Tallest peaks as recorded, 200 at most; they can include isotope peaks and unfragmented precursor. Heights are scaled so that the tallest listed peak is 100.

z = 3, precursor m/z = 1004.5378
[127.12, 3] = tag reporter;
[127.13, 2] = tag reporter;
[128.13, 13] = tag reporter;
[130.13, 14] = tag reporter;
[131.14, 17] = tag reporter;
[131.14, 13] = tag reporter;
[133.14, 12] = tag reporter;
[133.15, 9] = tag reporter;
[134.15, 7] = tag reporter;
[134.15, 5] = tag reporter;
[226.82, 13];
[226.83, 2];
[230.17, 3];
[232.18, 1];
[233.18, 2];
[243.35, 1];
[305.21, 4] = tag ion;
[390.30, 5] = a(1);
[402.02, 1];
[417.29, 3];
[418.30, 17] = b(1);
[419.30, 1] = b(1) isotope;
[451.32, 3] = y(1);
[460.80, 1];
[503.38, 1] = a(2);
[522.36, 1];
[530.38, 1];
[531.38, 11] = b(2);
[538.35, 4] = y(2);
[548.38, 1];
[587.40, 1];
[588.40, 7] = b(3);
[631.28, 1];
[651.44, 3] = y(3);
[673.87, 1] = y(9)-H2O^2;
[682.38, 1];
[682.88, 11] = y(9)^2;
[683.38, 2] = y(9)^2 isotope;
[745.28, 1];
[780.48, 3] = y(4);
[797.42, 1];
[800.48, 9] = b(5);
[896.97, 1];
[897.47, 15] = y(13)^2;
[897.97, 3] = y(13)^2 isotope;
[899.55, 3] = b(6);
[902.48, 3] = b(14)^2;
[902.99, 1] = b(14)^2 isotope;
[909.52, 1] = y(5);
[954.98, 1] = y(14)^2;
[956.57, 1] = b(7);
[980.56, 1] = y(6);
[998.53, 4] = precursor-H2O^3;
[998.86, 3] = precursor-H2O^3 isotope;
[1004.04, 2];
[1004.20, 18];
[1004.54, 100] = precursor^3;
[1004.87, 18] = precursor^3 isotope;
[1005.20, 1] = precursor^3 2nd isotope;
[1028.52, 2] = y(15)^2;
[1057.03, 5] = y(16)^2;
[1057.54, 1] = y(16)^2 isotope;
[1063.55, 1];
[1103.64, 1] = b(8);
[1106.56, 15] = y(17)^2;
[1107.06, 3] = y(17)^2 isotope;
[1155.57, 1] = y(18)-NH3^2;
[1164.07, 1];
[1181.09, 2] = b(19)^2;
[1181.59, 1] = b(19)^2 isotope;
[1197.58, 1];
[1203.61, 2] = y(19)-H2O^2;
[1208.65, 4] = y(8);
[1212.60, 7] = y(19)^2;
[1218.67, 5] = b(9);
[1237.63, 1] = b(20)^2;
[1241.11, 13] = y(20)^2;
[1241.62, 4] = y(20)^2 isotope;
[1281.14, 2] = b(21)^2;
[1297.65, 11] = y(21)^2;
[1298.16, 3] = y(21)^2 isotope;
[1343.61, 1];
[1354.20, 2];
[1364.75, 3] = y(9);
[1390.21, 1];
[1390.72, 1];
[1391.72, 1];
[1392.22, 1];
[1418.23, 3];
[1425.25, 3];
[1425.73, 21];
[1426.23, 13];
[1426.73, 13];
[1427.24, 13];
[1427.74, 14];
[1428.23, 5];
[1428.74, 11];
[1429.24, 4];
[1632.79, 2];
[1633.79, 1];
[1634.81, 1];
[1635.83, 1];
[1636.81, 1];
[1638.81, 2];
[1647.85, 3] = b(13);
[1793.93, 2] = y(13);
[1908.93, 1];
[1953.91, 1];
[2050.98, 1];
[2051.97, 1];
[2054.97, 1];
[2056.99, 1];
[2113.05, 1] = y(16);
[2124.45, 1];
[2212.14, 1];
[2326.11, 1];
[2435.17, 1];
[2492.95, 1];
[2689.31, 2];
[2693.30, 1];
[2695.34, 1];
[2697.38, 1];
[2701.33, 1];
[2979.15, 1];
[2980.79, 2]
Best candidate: [+304.2071]-LLGPDVGFDSINDRPMAEELSK[+304.2071]
Est. probability: 99%
Modifications: a TMTpro tag on the N-terminus and a TMTpro tag on K22; Molecular formula: C120[13C]14H217N29[15N]4O42S; Calculated monoisotopic mass: 3010.5931 Da; Matched intensity: 69%; Bonds covered: 16 of 21; Order not fixed by the main ion series: P4-D5, S10-D13, P15-M16

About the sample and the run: The proteins had been digested by trypsin. The experiment used Orbitrap Fusion Lumos as its mass spectrometer.